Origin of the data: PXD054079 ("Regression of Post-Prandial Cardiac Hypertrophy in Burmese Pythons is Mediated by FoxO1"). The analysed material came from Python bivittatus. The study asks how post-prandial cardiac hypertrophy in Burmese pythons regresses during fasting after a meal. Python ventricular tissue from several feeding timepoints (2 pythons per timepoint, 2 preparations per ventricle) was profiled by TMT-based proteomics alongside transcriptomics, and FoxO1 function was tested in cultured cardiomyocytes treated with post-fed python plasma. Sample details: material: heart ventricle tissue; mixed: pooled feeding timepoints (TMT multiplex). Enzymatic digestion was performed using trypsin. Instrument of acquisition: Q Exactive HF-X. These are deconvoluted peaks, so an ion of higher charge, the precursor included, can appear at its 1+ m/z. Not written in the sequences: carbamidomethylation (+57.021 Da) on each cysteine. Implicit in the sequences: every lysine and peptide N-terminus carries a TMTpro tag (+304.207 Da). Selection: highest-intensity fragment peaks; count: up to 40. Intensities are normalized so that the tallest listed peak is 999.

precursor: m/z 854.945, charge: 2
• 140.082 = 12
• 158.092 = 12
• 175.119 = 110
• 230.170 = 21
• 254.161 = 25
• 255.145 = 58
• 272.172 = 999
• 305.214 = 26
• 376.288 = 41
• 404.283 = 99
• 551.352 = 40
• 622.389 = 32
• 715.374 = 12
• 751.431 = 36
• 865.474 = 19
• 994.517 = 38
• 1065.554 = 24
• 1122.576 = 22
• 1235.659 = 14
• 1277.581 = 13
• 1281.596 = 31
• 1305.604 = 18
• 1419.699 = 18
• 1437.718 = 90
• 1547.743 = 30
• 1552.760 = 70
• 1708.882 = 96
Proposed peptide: VFAENEAGLSDPR 99%
Modifications: only the fixed ones; Elemental formula: C68[13C]7H118N18[15N]2O25; Bonds covered: 11 of 12; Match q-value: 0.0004; Protein: Titin (TTN, A0A9F5I8Y1); Protein positions: 25739-25751; Precursor neutral mass: 1707.875 Da; Stretches of unproven order: S10-D11
Peak labels: 158.092 is y1-NH3 | 175.119 is y1 | 254.161 is y2-H2O | 255.145 is y2-NH3 | 272.172 is y2 | 305.214 is intact tag | 376.288 is a1 | 404.283 is b1 | 551.352 is b2 | 622.389 is b3 | 715.374 is y7 | 751.431 is b4 | 865.474 is b5 | 994.517 is b6 | 1065.554 is b7 | 1122.576 is b8 | 1235.659 is b9 | 1305.604 is y12 | 1419.699 is b11-H2O | 1437.718 is b11 | 1708.882 is p